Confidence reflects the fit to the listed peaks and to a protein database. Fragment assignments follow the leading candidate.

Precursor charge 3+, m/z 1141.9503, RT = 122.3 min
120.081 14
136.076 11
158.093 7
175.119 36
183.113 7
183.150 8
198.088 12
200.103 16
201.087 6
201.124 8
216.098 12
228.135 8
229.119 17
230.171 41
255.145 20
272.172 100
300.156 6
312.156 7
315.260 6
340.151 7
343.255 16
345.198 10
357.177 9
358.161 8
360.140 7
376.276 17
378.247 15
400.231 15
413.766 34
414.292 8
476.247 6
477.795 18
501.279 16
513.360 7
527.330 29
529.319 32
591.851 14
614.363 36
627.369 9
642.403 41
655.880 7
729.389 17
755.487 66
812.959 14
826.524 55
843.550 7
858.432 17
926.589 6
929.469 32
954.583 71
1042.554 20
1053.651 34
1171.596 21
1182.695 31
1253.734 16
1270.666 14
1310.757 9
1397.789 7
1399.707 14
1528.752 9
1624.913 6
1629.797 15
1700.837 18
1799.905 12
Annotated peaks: 175.12 [y1 +R] | 272.17 [y2 +P] | 400.23 [y3 +Q] | 501.28 [y4 +T] | 614.36 [y5 +I] | 729.39 [y6 +D] | 858.43 [y7 +E] | 929.47 [y8 +A] | 1042.55 [y9 +I] | 1171.60 [y10 +E] | 1270.67 [y11 +V] | 1399.71 [y12 +E] | 1528.75 [y13 +E] | 1629.80 [y14 +T] | 1700.84 [y15 +A] | 1799.91 [y16 +V] | 343.26 [b1 +[+229.1629]-L] | 414.29 [b2 +A] | 529.32 [b3 +D] | 642.40 [b4 +L] | 755.49 [b5 +L] | 826.52 [b6 +A] | 954.58 [b7 +Q] | 1053.65 [b8 +V] | 1182.70 [b9 +E] | 1253.73 [b10 +A] | 1310.76 [b11 +G] | 1397.79 [b12 +S] | 1624.91 [b14 +QV] | 158.09 [y1-NH3] | 255.15 [y2-NH3] | 315.26 [a1] | 926.59 [a7] | 198.09 [int(SQ-H2O)] | 200.10 [int(AQ)] | 201.09 [int(EA)] | 201.12 [int(DL-CO)] | 216.10 [int(SQ)] | 228.14 [int(QV)] | 229.12 [int(DL)] | 300.16 [int(ADL)] | 340.15 [int(EEV-H2O)] | 357.18 [int(QVE)] | 358.16 [int(EEV)] | 360.14 [int(TEE)] | 230.17 [tag ion]
Putative IDs:
#1 [+229.1629]-LADLLAQVEAGSQVVATEEVEIAEDITQPR - 90%
Chemical formula: C145[13C]4H248N37[15N]O53
Calculated monoisotopic mass: 3422.7983 Da
Error: +9.0 ppm
Intensity explained: 81%
Bonds covered: 28 of 29
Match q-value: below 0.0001
Source protein: tRNA-2-methylthio-N(6)-dimethylallyladenosine synthase (miaB, Q31KL5)
Position in protein: 112-141
Observed mass: 3422.829 Da

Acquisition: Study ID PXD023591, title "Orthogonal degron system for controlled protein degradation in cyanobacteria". Derived from Synechococcus elongatus PCC 7942 = FACHB-805. Peptides were generated by digestion with trypsin.